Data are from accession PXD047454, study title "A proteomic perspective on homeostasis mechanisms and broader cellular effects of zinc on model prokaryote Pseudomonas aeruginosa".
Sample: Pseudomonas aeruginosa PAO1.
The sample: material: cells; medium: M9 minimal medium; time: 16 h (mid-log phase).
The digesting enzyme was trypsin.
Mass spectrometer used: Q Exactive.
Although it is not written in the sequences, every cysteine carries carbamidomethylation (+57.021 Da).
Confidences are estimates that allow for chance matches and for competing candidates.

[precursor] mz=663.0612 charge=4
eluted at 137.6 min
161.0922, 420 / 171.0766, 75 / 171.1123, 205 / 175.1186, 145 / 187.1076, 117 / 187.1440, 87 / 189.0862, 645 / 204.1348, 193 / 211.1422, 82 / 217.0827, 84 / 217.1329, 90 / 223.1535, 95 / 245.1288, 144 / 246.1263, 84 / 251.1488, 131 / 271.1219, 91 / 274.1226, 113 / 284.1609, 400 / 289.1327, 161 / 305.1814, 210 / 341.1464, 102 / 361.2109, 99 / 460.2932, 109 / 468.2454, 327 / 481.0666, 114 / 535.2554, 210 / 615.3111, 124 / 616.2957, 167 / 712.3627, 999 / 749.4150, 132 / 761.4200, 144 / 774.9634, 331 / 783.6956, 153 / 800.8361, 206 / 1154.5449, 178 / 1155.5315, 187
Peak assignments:
- 204.1348: y(2)
- 305.1814: y(3)
- 468.2454: y(4)
- 615.3111: y(5)
- 712.3627: y(6)
- 189.0862: b(2)
- 187.1076: y(2)-NH3
- 171.0766: b(2)-H2O
- 284.1609: b(3)-H2O
- 161.0922: a(2)
- 211.1422: internal-PI
- 217.0827: internal-SE
- 217.1329: internal-PF-CO
- 223.1535: internal-IH-CO
- 245.1288: internal-PF
- 246.1263: internal-LC-CO
- 251.1488: internal-IH
- 274.1226: internal-LC
- 289.1327: internal-CK
Candidate peptides:
* STLCKPIHLDVCSECHPFYTGK [90%]
Monoisotopic mass: 2648.2186 Da
Mass error: -1.1 ppm
Intensity explained: 63%
Bond coverage: 6 of 21
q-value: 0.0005
Source protein: Large ribosomal subunit protein bL31 (rpmE, Q9HUD0)
Protein's organism: Pseudomonas aeruginosa
Observed mass: 2648.216 Da